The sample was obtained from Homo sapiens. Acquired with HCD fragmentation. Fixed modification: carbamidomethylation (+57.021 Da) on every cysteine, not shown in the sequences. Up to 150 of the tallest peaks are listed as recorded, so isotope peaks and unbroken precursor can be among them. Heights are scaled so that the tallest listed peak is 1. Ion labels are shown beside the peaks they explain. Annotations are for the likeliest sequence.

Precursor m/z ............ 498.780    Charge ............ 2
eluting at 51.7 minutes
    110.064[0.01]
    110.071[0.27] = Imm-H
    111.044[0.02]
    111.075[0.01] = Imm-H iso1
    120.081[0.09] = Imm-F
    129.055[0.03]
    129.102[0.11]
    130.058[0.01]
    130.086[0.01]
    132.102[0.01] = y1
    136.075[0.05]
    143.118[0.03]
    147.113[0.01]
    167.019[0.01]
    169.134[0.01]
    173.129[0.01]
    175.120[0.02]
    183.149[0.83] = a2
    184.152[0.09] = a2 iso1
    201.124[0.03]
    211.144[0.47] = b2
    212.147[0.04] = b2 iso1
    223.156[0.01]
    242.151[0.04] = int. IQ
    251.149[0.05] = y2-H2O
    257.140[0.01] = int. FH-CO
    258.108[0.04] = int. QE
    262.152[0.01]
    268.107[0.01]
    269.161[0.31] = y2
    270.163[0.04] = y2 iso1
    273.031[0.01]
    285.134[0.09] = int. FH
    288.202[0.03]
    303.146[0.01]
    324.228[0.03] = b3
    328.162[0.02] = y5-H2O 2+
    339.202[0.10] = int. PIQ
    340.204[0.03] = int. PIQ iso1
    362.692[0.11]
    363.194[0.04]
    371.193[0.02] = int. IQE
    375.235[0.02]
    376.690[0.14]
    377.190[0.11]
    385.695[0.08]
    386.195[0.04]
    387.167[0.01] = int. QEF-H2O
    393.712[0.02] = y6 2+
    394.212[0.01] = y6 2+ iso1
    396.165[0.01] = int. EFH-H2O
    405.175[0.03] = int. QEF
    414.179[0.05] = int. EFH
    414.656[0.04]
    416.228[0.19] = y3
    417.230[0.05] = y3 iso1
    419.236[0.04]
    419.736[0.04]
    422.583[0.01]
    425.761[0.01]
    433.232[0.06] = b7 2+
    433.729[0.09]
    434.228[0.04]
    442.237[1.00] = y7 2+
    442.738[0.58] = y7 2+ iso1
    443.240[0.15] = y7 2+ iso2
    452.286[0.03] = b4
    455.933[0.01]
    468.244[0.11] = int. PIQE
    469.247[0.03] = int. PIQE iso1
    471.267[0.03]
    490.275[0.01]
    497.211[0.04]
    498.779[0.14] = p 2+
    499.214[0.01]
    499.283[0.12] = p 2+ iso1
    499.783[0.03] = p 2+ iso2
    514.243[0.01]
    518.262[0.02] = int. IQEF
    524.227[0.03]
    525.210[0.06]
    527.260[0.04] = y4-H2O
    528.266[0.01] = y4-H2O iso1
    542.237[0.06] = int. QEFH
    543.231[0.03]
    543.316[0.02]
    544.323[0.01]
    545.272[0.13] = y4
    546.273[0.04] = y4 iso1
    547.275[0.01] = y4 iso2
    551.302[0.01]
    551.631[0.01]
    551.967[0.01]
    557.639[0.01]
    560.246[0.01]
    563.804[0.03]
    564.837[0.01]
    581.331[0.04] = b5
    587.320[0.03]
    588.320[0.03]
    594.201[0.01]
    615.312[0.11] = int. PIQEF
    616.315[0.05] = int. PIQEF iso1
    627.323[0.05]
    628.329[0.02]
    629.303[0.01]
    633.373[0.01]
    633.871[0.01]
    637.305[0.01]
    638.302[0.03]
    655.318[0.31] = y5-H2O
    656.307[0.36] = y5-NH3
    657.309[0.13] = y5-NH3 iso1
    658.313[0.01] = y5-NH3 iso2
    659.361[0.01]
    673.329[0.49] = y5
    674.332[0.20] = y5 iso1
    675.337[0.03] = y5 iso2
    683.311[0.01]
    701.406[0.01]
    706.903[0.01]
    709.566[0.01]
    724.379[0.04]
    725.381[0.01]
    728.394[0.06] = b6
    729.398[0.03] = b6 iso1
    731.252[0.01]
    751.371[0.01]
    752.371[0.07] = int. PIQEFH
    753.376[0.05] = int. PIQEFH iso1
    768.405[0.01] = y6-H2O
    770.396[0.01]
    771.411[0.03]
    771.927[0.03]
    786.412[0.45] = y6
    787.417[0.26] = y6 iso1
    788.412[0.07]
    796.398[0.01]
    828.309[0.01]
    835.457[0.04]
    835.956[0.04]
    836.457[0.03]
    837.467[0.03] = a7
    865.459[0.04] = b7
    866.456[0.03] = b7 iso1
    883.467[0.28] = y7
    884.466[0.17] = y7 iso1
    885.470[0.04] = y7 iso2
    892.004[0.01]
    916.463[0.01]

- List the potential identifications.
  LPIQEFHL (confidence 99%)

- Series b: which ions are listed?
  b2, b3, b4, b5, b6 and b7.

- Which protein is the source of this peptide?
  Flap endonuclease 1 (FEN1, P39748), residues 202 to 209.

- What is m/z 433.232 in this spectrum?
  m/z 433.232 represents b7 2+, namely the first 7 residues (LPIQEFH), charge 2+.